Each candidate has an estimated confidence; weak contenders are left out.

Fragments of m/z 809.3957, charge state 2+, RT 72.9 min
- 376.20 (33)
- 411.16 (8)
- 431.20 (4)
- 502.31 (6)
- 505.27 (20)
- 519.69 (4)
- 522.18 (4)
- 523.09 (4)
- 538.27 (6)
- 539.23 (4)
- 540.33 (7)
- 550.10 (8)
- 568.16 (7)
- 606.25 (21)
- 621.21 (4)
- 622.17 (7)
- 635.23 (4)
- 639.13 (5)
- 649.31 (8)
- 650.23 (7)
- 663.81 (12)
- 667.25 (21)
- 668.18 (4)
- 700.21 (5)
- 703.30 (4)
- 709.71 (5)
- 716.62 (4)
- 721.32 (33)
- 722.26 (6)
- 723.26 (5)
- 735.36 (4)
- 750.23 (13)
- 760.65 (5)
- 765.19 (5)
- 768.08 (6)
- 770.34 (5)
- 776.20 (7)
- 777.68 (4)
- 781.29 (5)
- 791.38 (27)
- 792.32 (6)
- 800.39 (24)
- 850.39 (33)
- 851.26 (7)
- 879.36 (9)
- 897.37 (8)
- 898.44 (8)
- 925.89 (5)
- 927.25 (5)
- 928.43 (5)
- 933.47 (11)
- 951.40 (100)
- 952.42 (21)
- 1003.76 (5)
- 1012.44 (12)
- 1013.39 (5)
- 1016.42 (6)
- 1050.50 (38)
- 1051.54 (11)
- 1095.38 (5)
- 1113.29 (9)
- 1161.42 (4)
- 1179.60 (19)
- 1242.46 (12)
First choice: YGAFEVTEDTEK(+229.16)
P(correct): 99%
Alternatives: none in contention
Modifications: a TMT 6/10/11-plex tag on K12 | Molecular formula: C69[13C]4H109N14[15N]O26 | Precursor error: -0.3 ppm | Matched intensity: 73% | Backbone bonds with an ion: 9 of 11 | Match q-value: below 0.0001
Ions assigned: 376.20 -> y1, 505.27 -> y2, 606.25 -> y3, 721.32 -> y4, 850.39 -> y5, 951.40 -> y6, 1050.50 -> y7, 1179.60 -> y8, 663.81 -> y9 2+, 568.16 -> b5, 667.25 -> b6, 897.37 -> b8, 1012.44 -> b9, 1113.29 -> b10, 1242.46 -> b11, 703.30 -> y4-H2O, 933.47 -> y6-H2O, 550.10 -> b5-H2O, 649.31 -> b6-H2O, 750.23 -> b7-H2O, 879.36 -> b8-H2O, 1095.38 -> b10-H2O, 411.16 -> a4, 800.39 -> parent-H2O 2+, 668.18 -> b6 isotope, 722.26 -> y4 isotope, 851.26 -> y5 isotope, 952.42 -> y6 isotope, 1013.39 -> b9 isotope, 1051.54 -> y7 isotope

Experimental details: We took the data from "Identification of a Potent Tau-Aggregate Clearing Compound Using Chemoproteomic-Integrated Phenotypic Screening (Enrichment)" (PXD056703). The sample originates from Homo sapiens. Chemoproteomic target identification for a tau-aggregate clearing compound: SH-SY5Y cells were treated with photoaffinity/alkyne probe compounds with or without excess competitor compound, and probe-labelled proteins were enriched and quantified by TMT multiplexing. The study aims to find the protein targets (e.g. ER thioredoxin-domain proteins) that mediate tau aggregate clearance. Sample details: strain: SH-SY5Y; material: cell lysate; extract: streptavidin enrichment of probe-labelled proteins. Digestion of the proteins employed trypsin. Data were collected with CID fragmentation on Orbitrap Fusion Lumos. Fragment tolerance: 0.5 m/z.